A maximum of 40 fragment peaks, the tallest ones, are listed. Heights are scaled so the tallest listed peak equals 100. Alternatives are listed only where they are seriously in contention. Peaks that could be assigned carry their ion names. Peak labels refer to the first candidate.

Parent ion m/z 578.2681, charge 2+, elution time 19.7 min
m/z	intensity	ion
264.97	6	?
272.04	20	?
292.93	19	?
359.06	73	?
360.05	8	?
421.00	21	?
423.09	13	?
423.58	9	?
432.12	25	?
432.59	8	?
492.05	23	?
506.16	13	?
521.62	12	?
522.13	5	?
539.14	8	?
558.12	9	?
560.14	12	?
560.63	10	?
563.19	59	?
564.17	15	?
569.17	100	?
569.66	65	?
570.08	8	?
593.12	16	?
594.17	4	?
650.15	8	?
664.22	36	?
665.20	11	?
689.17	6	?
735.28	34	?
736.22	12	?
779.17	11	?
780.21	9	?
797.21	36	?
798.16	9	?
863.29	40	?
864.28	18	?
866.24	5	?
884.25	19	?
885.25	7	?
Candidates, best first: no peptide assigned

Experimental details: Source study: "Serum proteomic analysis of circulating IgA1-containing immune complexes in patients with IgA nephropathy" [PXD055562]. The analysed material came from Homo sapiens. The study asks which serum proteins travel with IgA1 in circulating immune complexes in IgA nephropathy. Serum IgA1 from patients and healthy controls was purified and separated by size exclusion chromatography into three molecular forms: immune complexes, polymeric IgA1 and monomeric IgA1. Each form was proteolytically digested and its proteome profiled by LC-MS. Digestion of the proteins employed trypsin. Tandem mass spectra were obtained on LTQ Orbitrap Velos by means of CID fragmentation. MS2 resolution: low (0.5 m/z tolerance).